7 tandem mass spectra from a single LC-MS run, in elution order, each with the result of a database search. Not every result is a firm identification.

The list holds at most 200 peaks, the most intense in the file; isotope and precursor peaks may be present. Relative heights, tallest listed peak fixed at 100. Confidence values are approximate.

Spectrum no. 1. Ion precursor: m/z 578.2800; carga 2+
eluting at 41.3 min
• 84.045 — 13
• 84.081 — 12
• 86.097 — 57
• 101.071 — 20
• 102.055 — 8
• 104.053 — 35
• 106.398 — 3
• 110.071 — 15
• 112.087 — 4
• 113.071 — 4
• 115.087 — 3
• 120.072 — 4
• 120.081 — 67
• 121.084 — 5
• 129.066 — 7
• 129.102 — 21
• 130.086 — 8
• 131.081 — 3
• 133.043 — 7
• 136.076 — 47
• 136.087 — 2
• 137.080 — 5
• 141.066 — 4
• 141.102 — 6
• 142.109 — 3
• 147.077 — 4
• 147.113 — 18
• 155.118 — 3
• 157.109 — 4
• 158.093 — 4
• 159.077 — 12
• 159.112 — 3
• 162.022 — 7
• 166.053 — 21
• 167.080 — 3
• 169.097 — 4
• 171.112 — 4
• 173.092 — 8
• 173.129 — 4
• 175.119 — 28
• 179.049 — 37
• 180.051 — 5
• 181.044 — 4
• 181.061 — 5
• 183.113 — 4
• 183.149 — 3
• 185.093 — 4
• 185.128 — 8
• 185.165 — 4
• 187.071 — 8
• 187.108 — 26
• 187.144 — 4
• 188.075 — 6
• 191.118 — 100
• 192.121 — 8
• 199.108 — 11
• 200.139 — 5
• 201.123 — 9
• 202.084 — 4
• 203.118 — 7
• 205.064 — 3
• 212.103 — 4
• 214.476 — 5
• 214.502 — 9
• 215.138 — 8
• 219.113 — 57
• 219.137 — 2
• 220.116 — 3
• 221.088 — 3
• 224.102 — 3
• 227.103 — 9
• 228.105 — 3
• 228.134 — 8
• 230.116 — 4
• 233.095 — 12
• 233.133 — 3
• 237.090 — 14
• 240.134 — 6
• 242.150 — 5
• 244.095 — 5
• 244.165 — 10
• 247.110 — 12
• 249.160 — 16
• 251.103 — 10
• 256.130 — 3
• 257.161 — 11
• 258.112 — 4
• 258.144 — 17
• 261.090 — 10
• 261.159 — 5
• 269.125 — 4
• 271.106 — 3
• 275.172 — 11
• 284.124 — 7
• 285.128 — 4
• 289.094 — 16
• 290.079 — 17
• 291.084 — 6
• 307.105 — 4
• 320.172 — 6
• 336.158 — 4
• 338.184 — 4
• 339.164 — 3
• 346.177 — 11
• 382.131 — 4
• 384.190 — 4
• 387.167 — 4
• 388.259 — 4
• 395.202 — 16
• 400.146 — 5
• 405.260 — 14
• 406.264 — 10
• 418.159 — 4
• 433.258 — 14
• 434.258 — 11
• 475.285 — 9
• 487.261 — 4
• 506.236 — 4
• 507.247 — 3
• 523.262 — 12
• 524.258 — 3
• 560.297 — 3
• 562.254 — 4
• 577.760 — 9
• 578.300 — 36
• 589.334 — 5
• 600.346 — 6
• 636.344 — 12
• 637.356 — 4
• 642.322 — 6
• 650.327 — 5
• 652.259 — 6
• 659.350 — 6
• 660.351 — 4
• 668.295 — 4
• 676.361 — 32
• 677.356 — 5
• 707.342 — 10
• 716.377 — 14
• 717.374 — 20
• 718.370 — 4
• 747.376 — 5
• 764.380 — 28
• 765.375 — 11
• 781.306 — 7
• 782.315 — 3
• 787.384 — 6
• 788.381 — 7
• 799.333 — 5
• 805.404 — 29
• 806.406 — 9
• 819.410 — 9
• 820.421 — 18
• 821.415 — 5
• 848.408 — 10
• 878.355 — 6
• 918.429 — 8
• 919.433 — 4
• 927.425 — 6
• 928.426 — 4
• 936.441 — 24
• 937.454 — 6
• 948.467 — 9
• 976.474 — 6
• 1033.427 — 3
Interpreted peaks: 147.113 (y_1 +K), 275.172 (y_2 +Q), 388.259 (y_3 +L), 475.285 (y_4 +S), 589.334 (y_5 +N), 676.361 (y_6 +S), 805.404 (y_7 +E), 936.441 (y_8 +M), 219.113 (b_2 +AF), 129.102 (y_1-18), 130.086 (y_1-17), 257.161 (y_2-18), 258.144 (y_2-17), 787.384 (y_7-18), 788.381 (y_7-17), 918.429 (y_8-18), 191.118 (a_2), 418.159 (internal ESNS), 84.045 (imm(E-18)), 84.081 (imm(K-17)), 86.097 (imm(L/I)), 101.071 (imm(Q)), 102.055 (imm(E)), 104.053 (imm(M)), 120.081 (imm(F)), 121.084 (imm(F) iso1), 192.121 (a_2 iso1), 220.116 (b_2 iso1), 806.406 (y_7 iso1), 919.433 (y_8-18 iso1)
What it could be:
* AFMESNSLQK selected as M+1 (prob. 0.99)
Chemical formula: C49H79N13O17S
Share of listed intensity explained: 37%

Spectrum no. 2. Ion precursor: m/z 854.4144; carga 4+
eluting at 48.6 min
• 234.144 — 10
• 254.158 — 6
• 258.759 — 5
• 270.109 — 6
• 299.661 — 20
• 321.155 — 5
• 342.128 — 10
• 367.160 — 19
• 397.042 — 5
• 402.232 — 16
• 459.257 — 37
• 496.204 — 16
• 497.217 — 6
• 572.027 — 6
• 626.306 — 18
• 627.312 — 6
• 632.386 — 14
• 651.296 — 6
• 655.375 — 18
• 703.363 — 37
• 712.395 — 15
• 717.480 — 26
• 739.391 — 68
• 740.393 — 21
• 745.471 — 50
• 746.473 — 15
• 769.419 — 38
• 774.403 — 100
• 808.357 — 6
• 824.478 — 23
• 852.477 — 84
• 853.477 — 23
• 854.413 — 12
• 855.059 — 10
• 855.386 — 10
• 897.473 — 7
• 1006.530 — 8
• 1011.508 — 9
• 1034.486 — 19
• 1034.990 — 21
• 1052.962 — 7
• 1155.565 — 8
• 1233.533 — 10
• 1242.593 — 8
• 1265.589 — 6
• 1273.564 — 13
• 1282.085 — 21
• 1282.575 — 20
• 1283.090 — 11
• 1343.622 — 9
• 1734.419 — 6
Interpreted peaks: 234.144 (y_2 +SK), 402.232 (y_4 +PA), 459.257 (y_5 +G), 655.375 (y_7 +PV), 712.395 (y_8 +G), 769.419 (y_9 +G), 897.473 (y_10 +Q), 1011.508 (y_11 +N), 1155.565 (y_13 +GS), 1242.593 (y_14 +S), 1034.486 (y_22^2), 1233.533 (y_26^2), 1282.085 (y_27^2 +P), 254.158 (b_2 +RP), 626.306 (b_5 +C(cam)P(ox)V), 739.391 (b_6 +I), 852.477 (b_7 +I), 1006.530 (b_9 +PG), 1273.564 (y_27-17^2), 1343.622 (b_26-17^2), 824.478 (a_7), 854.413 (precursor^4), 270.109 (internal GPD), 342.128 (internal PDE), 367.160 (internal PGPD), 496.204 (internal PGPDE), 627.312 (b_5 iso1), 740.393 (b_6 iso1), 853.477 (b_7 iso1), 1034.990 (y_22^2 iso1)
What it could be:
* RPC(cam)P(ox)VIIPGPDEPSTSHSQTSGSNQGGPVGPASK (prob. 0.20)
* RP(ox)C(cam)PVIIPGPDEPSTSHSQTSGSNQGGPVGPASK (prob. 0.15)

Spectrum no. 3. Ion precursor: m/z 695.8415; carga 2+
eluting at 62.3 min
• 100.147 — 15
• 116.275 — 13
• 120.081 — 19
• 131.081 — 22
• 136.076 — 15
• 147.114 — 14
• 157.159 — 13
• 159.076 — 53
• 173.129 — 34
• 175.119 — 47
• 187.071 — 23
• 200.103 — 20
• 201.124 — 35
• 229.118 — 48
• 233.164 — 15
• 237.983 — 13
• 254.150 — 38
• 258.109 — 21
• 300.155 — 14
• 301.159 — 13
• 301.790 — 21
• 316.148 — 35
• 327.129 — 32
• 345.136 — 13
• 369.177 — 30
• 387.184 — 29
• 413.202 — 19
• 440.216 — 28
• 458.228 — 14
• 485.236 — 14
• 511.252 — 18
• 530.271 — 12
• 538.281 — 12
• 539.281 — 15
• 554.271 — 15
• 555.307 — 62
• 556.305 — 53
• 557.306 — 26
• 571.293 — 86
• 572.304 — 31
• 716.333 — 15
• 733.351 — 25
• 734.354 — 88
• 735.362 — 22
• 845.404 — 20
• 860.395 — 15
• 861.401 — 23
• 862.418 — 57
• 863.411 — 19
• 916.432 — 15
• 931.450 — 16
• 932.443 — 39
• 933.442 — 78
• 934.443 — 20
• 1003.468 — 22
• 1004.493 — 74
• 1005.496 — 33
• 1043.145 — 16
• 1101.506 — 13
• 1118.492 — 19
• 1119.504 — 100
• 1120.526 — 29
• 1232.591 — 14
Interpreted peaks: 175.119 (y_1 +R), 571.293 (y_4 +PPW(ox)), 734.354 (y_5 +Y), 862.418 (y_6 +Q), 933.442 (y_7 +A), 1004.493 (y_8 +A), 1119.504 (y_9 +D), 1232.591 (y_10 +L), 159.076 (b_2 +AS), 387.184 (b_4 +LD), 458.228 (b_5 +A), 554.271 (y_4-17), 845.404 (y_6-17), 916.432 (y_7-17), 1101.506 (y_9-18), 254.150 (b_3-18), 369.177 (b_4-18), 440.216 (b_5-18), 511.252 (b_6-18), 131.081 (a_2), 173.129 (internal SL-28), 187.071 (internal DA), 200.103 (internal AQ), 201.124 (internal SL), 229.118 (internal LD), 300.155 (internal LDA), 316.148 (internal SLD), 136.076 (imm(Y)), 735.362 (y_5 iso1), 934.443 (y_7 iso1), 1005.496 (y_8 iso1)
What it could be:
* ASLDAAQYPPW(ox)R (prob. 0.45)
* ASLDAAQYP(ox)PWR (prob. 0.15)
* ASLDAAQYPP(ox)WR (prob. 0.15)

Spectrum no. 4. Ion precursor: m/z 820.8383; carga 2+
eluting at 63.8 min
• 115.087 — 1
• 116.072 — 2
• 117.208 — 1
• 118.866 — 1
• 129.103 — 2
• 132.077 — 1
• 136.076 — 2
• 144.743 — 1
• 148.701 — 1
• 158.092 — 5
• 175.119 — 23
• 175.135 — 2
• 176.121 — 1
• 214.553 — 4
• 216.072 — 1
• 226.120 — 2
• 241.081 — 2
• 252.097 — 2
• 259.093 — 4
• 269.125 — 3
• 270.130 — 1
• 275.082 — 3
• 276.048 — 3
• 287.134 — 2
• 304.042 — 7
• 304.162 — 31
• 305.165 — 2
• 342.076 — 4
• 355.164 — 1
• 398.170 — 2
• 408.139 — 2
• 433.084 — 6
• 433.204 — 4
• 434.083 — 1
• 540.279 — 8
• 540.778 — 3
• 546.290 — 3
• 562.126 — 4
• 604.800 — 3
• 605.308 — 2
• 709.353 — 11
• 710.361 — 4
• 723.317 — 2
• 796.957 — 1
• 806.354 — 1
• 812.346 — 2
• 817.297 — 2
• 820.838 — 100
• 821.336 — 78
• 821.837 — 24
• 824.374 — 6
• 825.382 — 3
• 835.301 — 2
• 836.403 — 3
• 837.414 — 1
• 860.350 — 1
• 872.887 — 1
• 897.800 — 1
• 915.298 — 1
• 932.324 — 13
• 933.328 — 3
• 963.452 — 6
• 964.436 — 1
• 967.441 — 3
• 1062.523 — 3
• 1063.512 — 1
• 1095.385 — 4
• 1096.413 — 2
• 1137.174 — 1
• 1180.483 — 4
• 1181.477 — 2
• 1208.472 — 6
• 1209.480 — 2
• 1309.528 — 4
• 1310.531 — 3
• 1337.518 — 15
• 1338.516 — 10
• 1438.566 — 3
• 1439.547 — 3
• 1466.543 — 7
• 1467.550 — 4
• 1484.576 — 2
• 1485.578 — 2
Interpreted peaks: 175.119 (y_1 +R), 304.162 (y_2 +E), 433.204 (y_3 +E), 546.290 (y_4 +I), 709.353 (y_5 +Y), 824.374 (y_6 +D), 540.279 (y_8^2 +VR), 604.800 (y_9^2 +E), 304.042 (b_2 +C(pyrocam)C(cam)), 433.084 (b_3 +E), 562.126 (b_4 +E), 817.297 (b_6 +VR), 932.324 (b_7 +D), 1095.385 (b_8 +Y), 1208.472 (b_9 +I), 1337.518 (b_10 +E), 1466.543 (b_11 +E), 158.092 (y_1-17), 287.134 (y_2-17), 963.452 (y_7-17), 1062.523 (y_8-17), 915.298 (b_7-17), 276.048 (a_2), 1180.483 (a_9), 1438.566 (a_11), 820.838 (precursor^2), 241.081 (internal EE-18), 259.093 (internal EE), 136.076 (imm(Y)), 176.121 (y_1 iso1), 305.165 (y_2 iso1), 434.083 (b_3 iso1), 540.778 (y_8^2 iso1), 710.361 (y_5 iso1), 821.336 (precursor^2 iso1), 821.837 (precursor^2 iso2), 825.382 (y_6 iso1), 933.328 (b_7 iso1), 1181.477 (a_9 iso1), 1209.480 (b_9 iso1), 1338.516 (b_10 iso1), 1467.550 (b_11 iso1)
What it could be:
* C(pyrocam)C(cam)EEVRDYIEER (prob. 0.90)
Share of listed intensity explained: 85%

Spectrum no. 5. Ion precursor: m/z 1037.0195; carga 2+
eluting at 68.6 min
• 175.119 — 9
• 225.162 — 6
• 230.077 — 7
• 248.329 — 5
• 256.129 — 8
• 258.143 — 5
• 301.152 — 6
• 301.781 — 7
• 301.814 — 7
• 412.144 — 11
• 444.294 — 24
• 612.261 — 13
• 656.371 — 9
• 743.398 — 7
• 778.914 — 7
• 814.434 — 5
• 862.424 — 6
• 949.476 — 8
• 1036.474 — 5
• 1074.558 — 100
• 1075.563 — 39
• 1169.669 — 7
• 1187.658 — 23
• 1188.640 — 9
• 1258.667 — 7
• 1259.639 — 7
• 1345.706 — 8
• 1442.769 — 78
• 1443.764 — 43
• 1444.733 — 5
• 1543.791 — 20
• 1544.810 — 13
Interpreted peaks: 175.119 (y_1 +R), 444.294 (y_4 +AVV), 656.371 (y_6 +PD), 743.398 (y_7 +S), 814.434 (y_8 +A), 1074.558 (y_10 +PY), 1187.658 (y_11 +L), 1258.667 (y_12 +A), 1345.706 (y_13 +S), 1442.769 (y_14 +P), 1543.791 (y_15 +T), 412.144 (b_5-18), 612.261 (b_7-18), 230.077 (internal DGG), 256.129 (internal PSA), 258.143 (internal GVT), 1075.563 (y_10 iso1), 1443.764 (y_14 iso1)
What it could be:
* EADGGVTPSALPYASPDAVVR selected as M+1 (prob. 0.99)
Chemical formula: C90H142N24O32
Share of listed intensity explained: 81%

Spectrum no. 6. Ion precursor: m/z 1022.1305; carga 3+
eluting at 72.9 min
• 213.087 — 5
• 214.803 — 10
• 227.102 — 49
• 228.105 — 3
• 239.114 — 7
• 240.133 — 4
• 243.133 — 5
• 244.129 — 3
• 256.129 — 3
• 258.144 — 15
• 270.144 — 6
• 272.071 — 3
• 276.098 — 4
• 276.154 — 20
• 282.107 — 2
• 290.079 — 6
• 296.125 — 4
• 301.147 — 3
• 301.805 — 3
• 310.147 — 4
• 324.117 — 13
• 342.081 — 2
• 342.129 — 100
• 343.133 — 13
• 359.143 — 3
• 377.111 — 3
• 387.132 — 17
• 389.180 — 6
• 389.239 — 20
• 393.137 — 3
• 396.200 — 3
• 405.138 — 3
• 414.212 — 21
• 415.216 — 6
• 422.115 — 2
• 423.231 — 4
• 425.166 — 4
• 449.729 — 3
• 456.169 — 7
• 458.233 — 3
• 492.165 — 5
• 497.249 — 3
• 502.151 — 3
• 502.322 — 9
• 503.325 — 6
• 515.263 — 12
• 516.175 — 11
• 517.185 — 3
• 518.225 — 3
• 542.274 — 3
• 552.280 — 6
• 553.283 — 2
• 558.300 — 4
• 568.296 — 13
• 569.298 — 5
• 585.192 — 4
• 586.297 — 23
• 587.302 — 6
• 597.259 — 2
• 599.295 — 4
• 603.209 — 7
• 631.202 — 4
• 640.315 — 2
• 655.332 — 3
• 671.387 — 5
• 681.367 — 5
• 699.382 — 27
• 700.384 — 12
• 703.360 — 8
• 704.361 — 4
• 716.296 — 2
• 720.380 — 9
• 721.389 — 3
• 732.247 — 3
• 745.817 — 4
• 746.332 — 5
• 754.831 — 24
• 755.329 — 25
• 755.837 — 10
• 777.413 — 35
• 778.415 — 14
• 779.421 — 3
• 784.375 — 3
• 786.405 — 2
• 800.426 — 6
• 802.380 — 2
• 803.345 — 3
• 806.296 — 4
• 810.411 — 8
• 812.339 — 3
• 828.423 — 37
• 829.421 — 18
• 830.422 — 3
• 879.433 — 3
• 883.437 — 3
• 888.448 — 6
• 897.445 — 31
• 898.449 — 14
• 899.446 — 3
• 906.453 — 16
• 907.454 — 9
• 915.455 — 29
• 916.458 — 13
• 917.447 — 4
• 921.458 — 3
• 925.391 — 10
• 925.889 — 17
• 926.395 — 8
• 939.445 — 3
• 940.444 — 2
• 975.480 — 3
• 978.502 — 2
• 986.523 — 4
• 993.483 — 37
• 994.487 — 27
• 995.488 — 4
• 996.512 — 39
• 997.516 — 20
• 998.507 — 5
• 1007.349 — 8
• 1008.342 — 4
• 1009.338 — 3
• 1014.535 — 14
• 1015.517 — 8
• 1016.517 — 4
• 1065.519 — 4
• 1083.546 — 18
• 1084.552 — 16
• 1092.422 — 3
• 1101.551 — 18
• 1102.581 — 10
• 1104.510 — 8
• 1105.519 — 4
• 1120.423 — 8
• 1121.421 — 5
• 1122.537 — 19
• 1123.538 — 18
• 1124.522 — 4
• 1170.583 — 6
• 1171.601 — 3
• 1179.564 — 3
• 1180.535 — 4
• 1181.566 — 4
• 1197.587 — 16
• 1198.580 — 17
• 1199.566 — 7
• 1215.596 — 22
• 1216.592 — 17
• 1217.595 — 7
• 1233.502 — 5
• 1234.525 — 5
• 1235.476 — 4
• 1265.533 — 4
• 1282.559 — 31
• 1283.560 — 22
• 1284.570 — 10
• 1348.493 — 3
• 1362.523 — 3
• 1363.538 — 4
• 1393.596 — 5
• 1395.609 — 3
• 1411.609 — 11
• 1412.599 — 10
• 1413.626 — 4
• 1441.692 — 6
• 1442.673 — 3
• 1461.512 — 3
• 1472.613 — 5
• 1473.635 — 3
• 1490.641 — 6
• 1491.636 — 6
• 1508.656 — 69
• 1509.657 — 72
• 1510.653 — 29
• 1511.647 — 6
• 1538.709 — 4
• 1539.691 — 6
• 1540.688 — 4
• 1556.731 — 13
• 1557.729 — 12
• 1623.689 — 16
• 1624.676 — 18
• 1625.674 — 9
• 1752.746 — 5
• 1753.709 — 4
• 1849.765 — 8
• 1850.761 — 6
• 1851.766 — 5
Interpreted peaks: 276.154 (y_2 +EK), 389.239 (y_3 +L), 502.322 (y_4 +L), 777.413 (y_6 +GW(diox)), 906.453 (y_7 +E), 993.483 (y_8 +S), 497.249 (y_8^2), 1122.537 (y_9 +E), 1282.559 (y_10 +C(cam)), 1411.609 (y_11 +E), 1508.656 (y_12 +P), 754.831 (y_12^2), 1623.689 (y_13 +D), 812.339 (y_13^2), 1849.765 (y_15 +PE), 925.391 (y_15^2), 414.212 (b_3 +YLH), 515.263 (b_4 +T), 586.297 (b_5 +A), 699.382 (b_6 +L), 828.423 (b_7 +E), 915.455 (b_8 +S), 458.233 (b_8^2), 1101.551 (b_10 +VS), 1215.596 (b_11 +N), 1441.692 (b_13 +PE), 1556.731 (b_14 +D), 258.144 (y_2-18), 703.360 (y_5-17), 888.448 (y_7-18), 975.480 (y_8-18), 1104.510 (y_9-18), 1265.533 (y_10-17), 1393.596 (y_11-18), 1490.641 (y_12-18), 803.345 (y_13-18^2), 396.200 (b_3-18), 681.367 (b_6-18), 810.411 (b_7-18), 897.445 (b_8-18), 996.512 (b_9-18), 1083.546 (b_10-18), 542.274 (b_10-18^2), 1197.587 (b_11-18), 1198.580 (b_11-17), 599.295 (b_11-18^2), 1538.709 (b_14-18), 1539.691 (b_14-17), 558.300 (a_5), 671.387 (a_6), 800.426 (a_7), 213.087 (internal DP), 227.102 (internal PE), 239.114 (internal HT), 243.133 (internal LE), 272.071 (internal EC(cam)-18), 276.098 (internal GW(diox)), 290.079 (internal EC(cam)), 324.117 (internal PED-18), 342.129 (internal PED), 377.111 (internal C(cam)ES), 387.132 (internal PEC(cam)), 389.180 (internal GW(diox)L), 405.138 (internal EGW(diox)), 415.216 (internal TALE), 423.231 (internal LHTA), 456.169 (internal NPED), 516.175 (internal PEC(cam)E), 518.225 (internal EGW(diox)L), 603.209 (internal PEC(cam)ES), 732.247 (internal PEC(cam)ESE), 228.105 (internal PE iso1), 343.133 (internal PED iso1), 587.302 (b_5 iso1), 700.384 (b_6 iso1), 704.361 (y_5-17 iso1), 755.329 (y_12^2 iso1), 755.837 (y_12^2 iso2), 778.415 (y_6 iso1), 779.421 (y_6 iso2), 829.421 (b_7 iso1), 830.422 (b_7 iso2), 898.449 (b_8-18 iso1), 899.446 (b_8-18 iso2), 907.454 (y_7 iso1), 916.458 (b_8 iso1), 925.889 (y_15^2 iso1), 926.395 (y_15^2 iso2), 994.487 (y_8 iso1), 995.488 (y_8 iso2), 997.516 (b_9-18 iso1), 1084.552 (b_10-18 iso1), 1105.519 (y_9-18 iso1), 1123.538 (y_9 iso1), 1216.592 (b_11 iso1), 1217.595 (b_11 iso2), 1283.560 (y_10 iso1), 1284.570 (y_10 iso2), 1491.636 (y_12-18 iso1), 1509.657 (y_12 iso1), 1510.653 (y_12 iso2), 1511.647 (y_12 iso3), 1540.688 (b_14-17 iso1), 1557.729 (b_14 iso1), 1850.761 (y_15 iso1), 1851.766 (y_15 iso2)
What it could be:
* YLHTALESVSNPEDPEC(cam)ESEGW(diox)LLEK (prob. 0.90)
Chemical formula: C132H198N32O50S
Share of listed intensity explained: 80%

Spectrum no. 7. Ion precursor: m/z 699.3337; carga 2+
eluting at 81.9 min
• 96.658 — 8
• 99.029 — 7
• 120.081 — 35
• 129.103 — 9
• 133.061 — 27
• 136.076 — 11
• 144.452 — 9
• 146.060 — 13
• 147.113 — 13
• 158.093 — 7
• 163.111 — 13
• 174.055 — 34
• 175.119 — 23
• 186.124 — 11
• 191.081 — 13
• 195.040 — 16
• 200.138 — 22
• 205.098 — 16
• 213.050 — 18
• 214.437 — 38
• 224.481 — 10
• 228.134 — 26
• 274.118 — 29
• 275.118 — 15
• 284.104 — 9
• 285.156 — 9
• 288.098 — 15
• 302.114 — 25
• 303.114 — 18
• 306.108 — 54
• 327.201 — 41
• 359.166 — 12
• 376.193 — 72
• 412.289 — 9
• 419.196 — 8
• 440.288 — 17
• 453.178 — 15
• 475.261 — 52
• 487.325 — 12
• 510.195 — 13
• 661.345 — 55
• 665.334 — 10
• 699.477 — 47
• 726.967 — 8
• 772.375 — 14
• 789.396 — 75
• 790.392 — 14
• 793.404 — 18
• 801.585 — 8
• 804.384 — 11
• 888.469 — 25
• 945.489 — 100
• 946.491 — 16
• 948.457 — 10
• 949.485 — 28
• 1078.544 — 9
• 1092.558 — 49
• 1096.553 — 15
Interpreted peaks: 175.119 (y_1 +R), 376.193 (y_3 +SN), 475.261 (y_4 +V), 661.345 (y_5 +W), 789.396 (y_6 +Q), 888.469 (y_7 +V), 945.489 (y_8 +G), 1092.558 (y_9 +F), 306.108 (b_2 +DW(kyn)), 453.178 (b_3 +F), 510.195 (b_4 +G), 158.093 (y_1-17), 359.166 (y_3-17), 772.375 (y_6-17), 288.098 (b_2-18), 200.138 (internal VQ-28), 205.098 (internal FG), 228.134 (internal VQ), 285.156 (internal GVQ), 120.081 (imm(F)), 790.392 (y_6 iso1), 946.491 (y_8 iso1)
What it could be:
* DW(kyn)FGVQWVSNR (prob. 0.85)
Chemical formula: C64H88N18O18
Share of listed intensity explained: 55%

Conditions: Species listed for the study: Bos taurus and Mus musculus. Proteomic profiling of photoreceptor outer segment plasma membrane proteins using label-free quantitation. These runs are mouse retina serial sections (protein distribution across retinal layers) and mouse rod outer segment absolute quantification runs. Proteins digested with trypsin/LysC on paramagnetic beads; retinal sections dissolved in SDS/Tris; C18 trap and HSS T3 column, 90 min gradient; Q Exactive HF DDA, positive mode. Experimental condition: material: retina serial section; section number: 2. Cleaved with trypsin. Tandem mass spectra were obtained on Q Exactive HF by means of HCD fragmentation.